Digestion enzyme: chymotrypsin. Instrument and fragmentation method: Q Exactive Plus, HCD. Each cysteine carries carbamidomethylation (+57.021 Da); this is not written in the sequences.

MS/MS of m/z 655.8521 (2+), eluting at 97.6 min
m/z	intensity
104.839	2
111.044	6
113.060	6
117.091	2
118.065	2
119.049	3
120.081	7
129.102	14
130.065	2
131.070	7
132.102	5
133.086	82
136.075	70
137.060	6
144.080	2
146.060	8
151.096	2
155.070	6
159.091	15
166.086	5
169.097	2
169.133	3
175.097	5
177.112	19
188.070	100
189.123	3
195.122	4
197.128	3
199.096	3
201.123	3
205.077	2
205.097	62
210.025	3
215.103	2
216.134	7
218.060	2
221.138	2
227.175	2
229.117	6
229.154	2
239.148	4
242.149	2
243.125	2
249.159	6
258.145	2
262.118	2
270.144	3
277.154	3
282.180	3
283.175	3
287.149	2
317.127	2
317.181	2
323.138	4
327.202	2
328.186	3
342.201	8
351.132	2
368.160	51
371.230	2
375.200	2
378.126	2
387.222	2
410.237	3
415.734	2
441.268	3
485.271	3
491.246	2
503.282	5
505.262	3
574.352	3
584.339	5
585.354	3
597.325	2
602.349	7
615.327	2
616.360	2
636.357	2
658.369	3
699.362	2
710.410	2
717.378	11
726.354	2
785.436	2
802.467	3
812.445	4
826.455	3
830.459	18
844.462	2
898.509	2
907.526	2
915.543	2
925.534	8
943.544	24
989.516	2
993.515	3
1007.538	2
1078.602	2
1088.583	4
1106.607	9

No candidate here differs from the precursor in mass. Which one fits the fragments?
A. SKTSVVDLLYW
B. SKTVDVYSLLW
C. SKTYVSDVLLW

Chosen: A (SKTSVVDLLYW). Matched fragment ions of the b and y series: 11 for A, 5 for B and 5 for C.

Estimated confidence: 99%
Annotated peaks:
ion	m/z
imm Y	136.075
imm W	159.091
int DL-CO	201.123
y1	205.097
int VD	215.103
b2	216.134
int LL	227.175
int DL	229.117
int LY-CO	249.159
int LY	277.154
b3	317.181
int VDL	328.186
int DLL	342.201
y2	368.160
int TSVV	387.222
b8(2+)	415.734
int VDLL	441.268
b5-H2O	485.271
b5	503.282
int DLLY	505.262
a6	574.352
b6-H2O	584.339
b6	602.349
b7-H2O	699.362
b7	717.378
a8	802.467
b8-H2O	812.445
b8	830.459
a9	915.543
b9-H2O	925.534
b9	943.544
b10	1106.607